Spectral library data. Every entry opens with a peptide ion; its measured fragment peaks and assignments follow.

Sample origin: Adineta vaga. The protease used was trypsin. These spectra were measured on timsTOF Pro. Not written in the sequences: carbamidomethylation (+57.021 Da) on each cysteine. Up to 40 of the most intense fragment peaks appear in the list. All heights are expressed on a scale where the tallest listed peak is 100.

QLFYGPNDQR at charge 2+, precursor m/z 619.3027
214.150 (8.3) 224.141 (6.3) [b2-H2O] 300.158 (5.0)
303.177 (20.8) [y2] 311.173 (4.3) 344.200 (4.3)
372.193 (10.8) [b3-NH3] 372.212 (6.2) 387.207 (7.3)
389.216 (13.4) [b3] 405.218 (11.5) 425.199 (4.7) [y7 2+]
458.283 (9.4) 459.294 (9.4) 463.221 (5.0)
486.271 (5.0) 525.236 (4.6) 532.252 (8.0) [y4]
534.270 (4.4) [b4-H2O] 556.312 (14.4) 562.287 (4.9)
574.321 (9.1) 610.298 (21.9) [parent-H2O 2+] 610.796 (27.1) [parent-H2O 2+ iso1]
611.830 (18.4) 629.301 (35.8) [y5] 662.300 (4.3)
670.300 (6.3) 686.322 (100.0) [y6] 737.384 (38.8)
746.332 (16.9) 764.364 (6.2) 832.361 (8.1) [y7-NH3]
836.453 (22.0) 849.386 (59.5) [y7] 877.445 (5.7)
911.467 (4.2) 983.521 (38.0) 996.453 (51.7) [y8]
1010.451 (5.6)
Estimated probability: 0.99